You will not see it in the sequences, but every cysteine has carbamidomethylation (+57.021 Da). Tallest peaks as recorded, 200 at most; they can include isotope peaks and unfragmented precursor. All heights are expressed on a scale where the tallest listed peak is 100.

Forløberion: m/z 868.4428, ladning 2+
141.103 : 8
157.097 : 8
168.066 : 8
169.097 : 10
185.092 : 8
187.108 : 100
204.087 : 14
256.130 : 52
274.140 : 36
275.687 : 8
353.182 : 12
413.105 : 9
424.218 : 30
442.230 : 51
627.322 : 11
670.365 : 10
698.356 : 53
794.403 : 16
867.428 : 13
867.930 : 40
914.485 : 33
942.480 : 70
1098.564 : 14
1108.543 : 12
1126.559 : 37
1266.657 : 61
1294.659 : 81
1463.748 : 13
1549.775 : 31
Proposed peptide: REQAAAAPFPSPAPASPA (0.90)
Elemental formula: C77H118N22O24; Precursor mass error: +1.2 ppm; Bond coverage: 7 of 17; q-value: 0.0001; Taxon: Mus musculus; Measured neutral mass: 1734.871 Da; Residues whose order the peaks leave open: R1-A6, P8-F9, P10-S11, P12-A13, P14-A15, P17-A18
Ion assignments: 157.097 internal PS-CO, 169.097 y2-H2O, 185.092 internal PS, 187.108 y2, 256.130 y3-H2O, 274.140 y3, 353.182 internal PSPA, 424.218 y5-H2O, 442.230 y5, 627.322 b6, 670.365 a7, 698.356 b7, 794.403 y9, 914.485 a9, 942.480 b9, 1098.564 a11, 1126.559 b11, 1266.657 a13, 1294.659 b13, 1549.775 b16

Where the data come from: Measurement was carried out with no protease digestion. Data acquired on Q Exactive.